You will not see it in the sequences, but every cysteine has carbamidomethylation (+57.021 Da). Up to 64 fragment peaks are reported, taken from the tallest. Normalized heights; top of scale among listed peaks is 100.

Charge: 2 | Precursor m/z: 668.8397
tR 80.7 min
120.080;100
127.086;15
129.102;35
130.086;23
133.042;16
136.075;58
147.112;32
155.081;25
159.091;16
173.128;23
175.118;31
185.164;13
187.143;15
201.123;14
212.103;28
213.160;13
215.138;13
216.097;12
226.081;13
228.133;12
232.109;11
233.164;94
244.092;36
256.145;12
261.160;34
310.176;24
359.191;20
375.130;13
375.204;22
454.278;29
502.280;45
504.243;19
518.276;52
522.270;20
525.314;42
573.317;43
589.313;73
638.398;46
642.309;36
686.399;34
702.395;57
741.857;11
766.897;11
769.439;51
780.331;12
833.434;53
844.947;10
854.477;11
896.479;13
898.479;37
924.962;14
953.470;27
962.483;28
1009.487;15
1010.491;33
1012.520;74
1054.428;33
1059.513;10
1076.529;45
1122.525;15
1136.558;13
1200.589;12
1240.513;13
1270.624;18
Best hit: FLNEMIAPVM[Oxidation]R
Assignment confidence: 80%
Alternative assignments: FLNEM[Oxidation]IAPVMR (15%)
Positional isomers that this scan does not fully resolve.
Protein match: Prenylcysteine oxidase 1 (PCYOX1, Q9UHG3)
Location: 212-222
Taxon: Homo sapiens
Measured neutral mass: 1335.665 Da
Fragment ions under the best match:
120.080: F immonium
175.118: y1
233.164: a2
261.160: b2
375.204: b3
454.278: y4-CH4SO
504.243: b4
518.276: y4
525.314: y5-CH4SO
589.313: y5
638.398: y6-CH4SO
702.395: y6
769.439: y7-CH4SO
833.434: y7
898.479: y8-CH4SO
962.483: y8
1012.520: y9-CH4SO
1059.513: y9-NH3
1076.529: y9

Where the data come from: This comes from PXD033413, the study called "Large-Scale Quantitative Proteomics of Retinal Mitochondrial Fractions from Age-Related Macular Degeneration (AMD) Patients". The sample material stems from Homo sapiens. The sample: material: retinal pigment epithelium, organelle-enriched fraction; clinical group: no AMD (Minnesota Grading System stage 1). The protein sample was treated with trypsin for digestion. MS instrument: Orbitrap Fusion Lumos.